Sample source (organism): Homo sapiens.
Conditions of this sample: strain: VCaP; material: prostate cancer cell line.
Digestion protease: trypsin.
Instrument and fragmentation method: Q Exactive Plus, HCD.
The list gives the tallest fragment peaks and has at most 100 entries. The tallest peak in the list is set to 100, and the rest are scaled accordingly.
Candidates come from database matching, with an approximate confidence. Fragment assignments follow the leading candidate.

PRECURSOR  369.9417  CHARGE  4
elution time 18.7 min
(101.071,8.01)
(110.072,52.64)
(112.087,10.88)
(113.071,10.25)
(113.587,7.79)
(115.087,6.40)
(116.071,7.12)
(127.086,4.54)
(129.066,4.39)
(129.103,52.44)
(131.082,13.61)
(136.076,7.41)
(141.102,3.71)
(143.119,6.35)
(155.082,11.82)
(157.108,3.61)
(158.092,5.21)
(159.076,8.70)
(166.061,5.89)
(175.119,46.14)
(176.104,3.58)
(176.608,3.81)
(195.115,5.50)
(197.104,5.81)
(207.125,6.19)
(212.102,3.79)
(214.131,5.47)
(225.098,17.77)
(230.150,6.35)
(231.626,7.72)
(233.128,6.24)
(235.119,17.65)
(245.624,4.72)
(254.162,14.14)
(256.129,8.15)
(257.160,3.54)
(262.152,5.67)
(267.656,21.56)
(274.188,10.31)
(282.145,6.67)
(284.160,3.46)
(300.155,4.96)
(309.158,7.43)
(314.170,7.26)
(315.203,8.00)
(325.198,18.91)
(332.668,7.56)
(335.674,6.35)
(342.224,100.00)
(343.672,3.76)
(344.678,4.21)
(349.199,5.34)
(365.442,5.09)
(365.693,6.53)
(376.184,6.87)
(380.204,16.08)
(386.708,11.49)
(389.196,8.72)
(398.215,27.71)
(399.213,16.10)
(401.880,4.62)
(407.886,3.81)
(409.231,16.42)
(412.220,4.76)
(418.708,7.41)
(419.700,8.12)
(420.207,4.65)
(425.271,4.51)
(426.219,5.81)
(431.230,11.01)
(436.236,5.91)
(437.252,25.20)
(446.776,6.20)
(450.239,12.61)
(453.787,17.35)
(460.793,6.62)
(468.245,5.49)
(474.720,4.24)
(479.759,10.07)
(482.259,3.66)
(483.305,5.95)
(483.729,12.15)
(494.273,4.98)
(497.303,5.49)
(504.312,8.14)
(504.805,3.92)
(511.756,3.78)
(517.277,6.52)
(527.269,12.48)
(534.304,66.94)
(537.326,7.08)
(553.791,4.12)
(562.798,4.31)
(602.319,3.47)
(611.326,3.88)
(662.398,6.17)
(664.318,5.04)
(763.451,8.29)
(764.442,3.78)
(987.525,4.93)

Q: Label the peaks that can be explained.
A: immonium Q 101.071, immonium H 110.072, immonium R-NH3 112.087, y1-H2O 157.108, y1-NH3 158.092, y1 175.119, b2-NH3 197.104, b2 214.131, y2 262.152, y5 2+ 332.668, parent-H2O 4+ 365.442, parent-H2O 4+ isotope 365.693, y6 2+ 376.184, b4-H2O 380.204, b4 398.215, y3 399.213, y7 2+ 419.700, y9-H2O 2+ 474.720, y9 2+ 483.729, b5-NH3 494.273, y4 527.269

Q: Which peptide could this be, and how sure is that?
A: RGPSLGASSHQHSR
Estimated probability: 99%

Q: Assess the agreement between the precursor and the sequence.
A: Theory gives m/z 369.9408; the error is then +2.4 ppm.

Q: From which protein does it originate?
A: Histone H3-like centromeric protein A (CENPA, P49450), residues 29 to 42.